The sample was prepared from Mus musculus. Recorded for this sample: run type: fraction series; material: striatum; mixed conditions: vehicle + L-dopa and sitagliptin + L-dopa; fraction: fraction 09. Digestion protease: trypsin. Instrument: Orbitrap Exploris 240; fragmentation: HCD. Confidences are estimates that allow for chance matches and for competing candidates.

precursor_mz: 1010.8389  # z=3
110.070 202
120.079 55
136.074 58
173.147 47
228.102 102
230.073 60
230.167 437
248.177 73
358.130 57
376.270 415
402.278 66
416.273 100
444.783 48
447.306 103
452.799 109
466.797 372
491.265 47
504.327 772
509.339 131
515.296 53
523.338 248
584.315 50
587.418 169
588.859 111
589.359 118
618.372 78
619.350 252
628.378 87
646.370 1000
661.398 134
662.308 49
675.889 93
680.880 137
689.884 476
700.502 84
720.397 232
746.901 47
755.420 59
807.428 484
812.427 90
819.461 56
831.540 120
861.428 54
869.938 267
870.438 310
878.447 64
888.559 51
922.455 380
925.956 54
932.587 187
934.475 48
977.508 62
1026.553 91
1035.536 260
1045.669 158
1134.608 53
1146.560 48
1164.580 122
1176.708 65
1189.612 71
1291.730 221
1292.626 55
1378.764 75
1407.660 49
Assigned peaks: 230.073 internal-ND, 230.167 cleaved tag, 358.130 internal-NDQ, 376.270 y1, 416.273 b3++, 447.306 y2, 466.797 b4++, 504.327 y3, 523.338 b5++, 587.418 b1, 588.859 b6++, 589.359 b6++ M+1, 619.350 y4, 646.370 b7++, 680.880 b8-H2O++, 689.884 b8++, 700.502 b2, 720.397 y5, 807.428 y6, 812.427 b10++, 831.540 b3, 861.428 b11-NH3++, 869.938 b11++, 870.438 b11++ M+1, 922.455 y7, 932.587 b4, 1035.536 y8, 1045.669 b5, 1146.560 y9-H2O, 1164.580 y9, 1176.708 b6, 1291.730 b7, 1292.626 y10, 1378.764 b8, 1407.660 y11
Putative peptide: [TMT6plex]-K[TMT6plex]LMTIMDSMNDQELDSTDGAK[TMT6plex] (99%)
Mods: a TMT 6/10/11-plex tag on the N-terminus, a TMT 6/10/11-plex tag on K1 and a TMT 6/10/11-plex tag on K21 | Elemental formula: C118[13C]12H219N28[15N]3O44S3 | Theoretical neutral mass: 3029.5328 Da | Bonds covered: 19 of 20 | Precursor neutral mass: 3029.495 Da | Residues whose order the peaks leave open: M9-N10